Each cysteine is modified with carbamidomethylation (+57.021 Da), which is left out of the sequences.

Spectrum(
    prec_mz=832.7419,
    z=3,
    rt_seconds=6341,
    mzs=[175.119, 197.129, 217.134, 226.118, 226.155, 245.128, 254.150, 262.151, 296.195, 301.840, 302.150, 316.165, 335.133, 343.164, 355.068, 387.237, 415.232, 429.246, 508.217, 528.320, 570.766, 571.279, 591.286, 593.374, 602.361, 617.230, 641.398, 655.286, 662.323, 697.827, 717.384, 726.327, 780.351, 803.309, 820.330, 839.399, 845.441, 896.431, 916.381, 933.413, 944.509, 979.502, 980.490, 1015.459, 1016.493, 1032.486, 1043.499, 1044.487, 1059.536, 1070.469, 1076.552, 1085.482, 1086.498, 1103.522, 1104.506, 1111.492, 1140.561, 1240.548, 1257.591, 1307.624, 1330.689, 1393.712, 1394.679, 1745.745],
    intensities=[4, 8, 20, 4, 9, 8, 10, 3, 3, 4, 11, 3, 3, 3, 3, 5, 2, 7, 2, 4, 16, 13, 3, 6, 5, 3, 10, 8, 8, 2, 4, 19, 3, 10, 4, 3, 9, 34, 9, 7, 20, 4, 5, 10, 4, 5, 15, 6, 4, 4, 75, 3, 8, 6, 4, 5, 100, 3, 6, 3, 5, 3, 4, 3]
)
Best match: NGYGNQWLVAPGVPFGLAFM(ox)GER
Conf.: 99%
Mods: oxidation on M20; Bonds covered: 14 of 22; From protein: Amidase domain-containing protein (SMACR_00502, A0A8S9A442); Protein positions: 499-521; Organism: Sordaria macrospora; Residues whose order the peaks leave open: N1-Y3, G4-W7, P11-G12, M20-E22
Assigned peaks: 1140.561: y_10, 1076.552: y_10-CH4SO, 896.431: y_8, 217.134: int. PF-CO, 726.327: y_6, 1043.499: y_9, 302.150: int. PFG, 1015.459: b_9-NH3, 254.150: int. PGV, 803.309: b_7-NH3, 916.381: b_8-NH3, 1086.498: b_10-NH3, 245.128: int. PF, 662.323: y_6-CH4SO, 655.286: y_5, 197.129: int. VP, 933.413: b_8, 1257.591: b_12, 1103.522: b_10, 1032.486: b_9, 226.118: int. APG, 175.119: y_1, 979.502: y_9-CH4SO, 820.330: b_7, 591.286: y_5-CH4SO, 617.230: b_6-NH3, 1393.712: y_13, 839.399: y_7, 335.133: b_3, 415.232: int. PFGL, 508.217: y_4
Another precursor seems to contribute: LPFALVIQPYAALHDLDDPVPVVQDQVISR, 4+, precursor 832.95. Ions: 262.151: y_2, 429.246: b_4, 602.361: y_5, 641.398: b_6, 717.384: y_6, 845.441: y_7, 944.509: y_8

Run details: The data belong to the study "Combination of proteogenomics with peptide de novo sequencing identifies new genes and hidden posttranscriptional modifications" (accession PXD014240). Biological source: Sordaria macrospora. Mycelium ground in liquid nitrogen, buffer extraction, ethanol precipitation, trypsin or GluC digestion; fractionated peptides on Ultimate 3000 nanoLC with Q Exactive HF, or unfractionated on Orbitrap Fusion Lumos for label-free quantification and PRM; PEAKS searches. Sample details: strain: R19027 (wild type); genotype: wild type; genome: PRJNA391581; material: mycelium; time: 7 days; medium: BMM liquid medium; method: trypsin digestion, pH 8. The proteins had been digested by trypsin.